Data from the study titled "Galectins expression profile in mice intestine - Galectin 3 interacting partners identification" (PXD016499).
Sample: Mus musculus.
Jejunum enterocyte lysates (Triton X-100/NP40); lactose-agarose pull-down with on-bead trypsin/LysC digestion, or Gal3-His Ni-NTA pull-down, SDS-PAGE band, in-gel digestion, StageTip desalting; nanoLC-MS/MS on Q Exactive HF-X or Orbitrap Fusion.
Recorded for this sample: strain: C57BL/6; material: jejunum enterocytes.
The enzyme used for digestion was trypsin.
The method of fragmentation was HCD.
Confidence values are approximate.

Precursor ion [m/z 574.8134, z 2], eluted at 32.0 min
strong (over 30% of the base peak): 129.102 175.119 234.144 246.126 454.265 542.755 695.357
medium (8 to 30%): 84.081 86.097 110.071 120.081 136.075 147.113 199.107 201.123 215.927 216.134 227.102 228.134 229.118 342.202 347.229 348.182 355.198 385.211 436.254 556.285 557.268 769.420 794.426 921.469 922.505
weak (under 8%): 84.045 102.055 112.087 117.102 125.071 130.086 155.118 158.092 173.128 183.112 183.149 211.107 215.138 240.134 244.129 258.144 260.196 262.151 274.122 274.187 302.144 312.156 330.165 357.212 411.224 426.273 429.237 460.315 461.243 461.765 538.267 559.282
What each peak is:
m/z 175.119: y1
m/z 461.243: y4
m/z 695.357: y6
m/z 348.182: y6 2+
m/z 794.426: y7
m/z 461.765: y8 2+
m/z 227.102: b2
m/z 355.198: b3
m/z 454.265: b4
m/z 158.092: y1-NH3
m/z 436.254: b4-H2O
m/z 199.107: a2
m/z 426.273: a4
m/z 357.212: int(EKV)
m/z 84.045: imm E-H2O
m/z 84.081: imm K-NH3
m/z 102.055: imm E
m/z 110.071: imm H
m/z 112.087: imm R-NH3
Candidates:
1) PEKVPHSQAR - 99%
Mods: none
Monoisotopic mass: 1147.6098 Da
Matched intensity: 37%
Backbone bonds with an ion: 5 of 9
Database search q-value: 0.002
Protein match: sn-1-specific diacylglycerol lipase ABHD11 (Abhd11, Q8K4F5)
Protein positions: 182-191
Neutral mass: 1147.612 Da
Specificity: one end was not made by the enzyme
Stretches of unproven order: P1-E2, P5-H6, S7-A9